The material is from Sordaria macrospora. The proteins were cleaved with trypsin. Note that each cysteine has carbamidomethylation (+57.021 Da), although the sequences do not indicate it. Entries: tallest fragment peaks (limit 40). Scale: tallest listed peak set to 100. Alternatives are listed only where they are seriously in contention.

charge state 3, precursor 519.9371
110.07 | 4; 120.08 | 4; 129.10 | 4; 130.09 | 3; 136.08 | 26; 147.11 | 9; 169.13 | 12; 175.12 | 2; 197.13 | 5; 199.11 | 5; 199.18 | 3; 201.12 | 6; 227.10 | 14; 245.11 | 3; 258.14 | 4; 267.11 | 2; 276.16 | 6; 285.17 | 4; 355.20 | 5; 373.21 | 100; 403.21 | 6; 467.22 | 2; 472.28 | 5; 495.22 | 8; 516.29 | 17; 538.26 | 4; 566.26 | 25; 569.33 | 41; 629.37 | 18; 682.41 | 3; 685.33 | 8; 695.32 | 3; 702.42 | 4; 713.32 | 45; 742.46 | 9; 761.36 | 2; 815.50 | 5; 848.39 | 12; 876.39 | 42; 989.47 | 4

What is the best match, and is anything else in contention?
  DLEHAFYLPVPEK - firm

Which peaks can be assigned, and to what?
147.11: y1 +K
276.16: y2 +E
373.21: y3 +P
472.28: y4 +V
569.33: y5 +P
285.17: y5++
682.41: y6 +L
495.22: b4
566.26: b5 +A
713.32: b6 +F
876.39: b7 +Y
989.47: b8 +L
129.10: y1-H2O
130.09: y1-NH3
258.14: y2-H2O
355.20: y3-H2O
695.32: b6-H2O
201.12: a2
538.26: a5
685.33: a6
848.39: a7
169.13: int. PV-CO
197.13: int. PV
199.11: int. PE-CO
227.10: int. PE
267.11: int. EH
110.07: immonium H
120.08: immonium F
136.08: immonium Y
Apparently also in the isolation window: YKVPITILLINNR (3+), giving y1 175.12, y3 403.21, y4 516.29, y5 629.37, b6 702.42, y6 742.46, b7 815.50